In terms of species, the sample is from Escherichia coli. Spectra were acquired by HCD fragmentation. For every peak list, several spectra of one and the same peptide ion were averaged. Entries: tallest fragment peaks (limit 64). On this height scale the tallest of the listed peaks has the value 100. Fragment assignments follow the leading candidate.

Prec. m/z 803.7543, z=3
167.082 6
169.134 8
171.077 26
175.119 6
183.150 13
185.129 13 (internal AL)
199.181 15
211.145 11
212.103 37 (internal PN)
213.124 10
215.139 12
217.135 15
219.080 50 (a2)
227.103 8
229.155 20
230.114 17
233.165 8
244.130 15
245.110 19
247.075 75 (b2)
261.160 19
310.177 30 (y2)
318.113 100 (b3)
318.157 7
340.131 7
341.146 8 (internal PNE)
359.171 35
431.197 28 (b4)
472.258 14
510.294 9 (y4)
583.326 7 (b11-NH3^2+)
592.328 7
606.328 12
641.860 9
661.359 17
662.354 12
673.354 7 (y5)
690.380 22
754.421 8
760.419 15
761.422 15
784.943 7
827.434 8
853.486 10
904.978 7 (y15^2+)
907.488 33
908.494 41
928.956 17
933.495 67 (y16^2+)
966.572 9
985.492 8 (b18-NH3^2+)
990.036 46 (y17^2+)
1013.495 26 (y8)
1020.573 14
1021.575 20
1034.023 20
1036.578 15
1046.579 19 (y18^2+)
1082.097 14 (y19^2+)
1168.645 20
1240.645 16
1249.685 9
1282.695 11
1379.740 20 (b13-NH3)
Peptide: DMALIGQALIRDVPNEYSIYK (90%)
Formula: C108H173N27O33S
Matched intensity: 46%
Bond coverage: 9 of 20
Protein: D-alanyl-D-alanine carboxypeptidase DacA (dacA, P0AEB2)
Species: Escherichia coli
Order not fixed by the main ion series: D1-M2, Q7-V13, P14-E16, S18-I19, Y20-K21